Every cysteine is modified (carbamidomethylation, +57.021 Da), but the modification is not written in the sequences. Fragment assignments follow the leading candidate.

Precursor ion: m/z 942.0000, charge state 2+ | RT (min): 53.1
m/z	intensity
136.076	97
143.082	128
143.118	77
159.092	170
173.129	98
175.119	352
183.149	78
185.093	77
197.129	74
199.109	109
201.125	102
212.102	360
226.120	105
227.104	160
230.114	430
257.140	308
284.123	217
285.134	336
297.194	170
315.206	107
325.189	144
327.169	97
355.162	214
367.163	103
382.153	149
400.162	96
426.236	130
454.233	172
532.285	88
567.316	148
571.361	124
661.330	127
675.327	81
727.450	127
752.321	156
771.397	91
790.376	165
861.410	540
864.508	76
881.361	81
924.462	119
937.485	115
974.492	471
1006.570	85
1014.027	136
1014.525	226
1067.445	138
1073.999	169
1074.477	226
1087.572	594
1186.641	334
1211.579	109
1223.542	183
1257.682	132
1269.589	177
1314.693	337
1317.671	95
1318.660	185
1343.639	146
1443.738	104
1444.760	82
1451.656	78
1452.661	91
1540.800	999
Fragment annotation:
ion	m/z
y1	175.119
y5	532.285
y6	661.330
y7	790.376
y8	861.410
y9	974.492
y10	1087.572
y11	1186.641
y12	1257.682
y13	1314.693
y14	1443.738
y15	1540.800
b2	143.082
b3	230.114
b3-H2O	212.102
b4-H2O	325.189
internal-SL-CO	173.129
internal-PE-CO	199.109
internal-SL	201.125
internal-PE	227.104
internal-PEG	284.123
internal-PEGA	355.162
internal-PEGAV	454.233
internal-PEGAVL	567.316
Suggested sequence: AASLPEGAVLIAEEQTAGR, very strong, 99%
Modifications: none | Elemental formula: C80H135N23O29 | Explained intensity: 55% | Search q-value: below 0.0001

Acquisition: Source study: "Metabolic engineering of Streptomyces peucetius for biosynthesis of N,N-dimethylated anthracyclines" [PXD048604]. Sample from Streptomyces peucetius subsp. caesius. Enzymatic digestion was performed using trypsin. Recorded with HCD fragmentation (instrument: Q Exactive HF).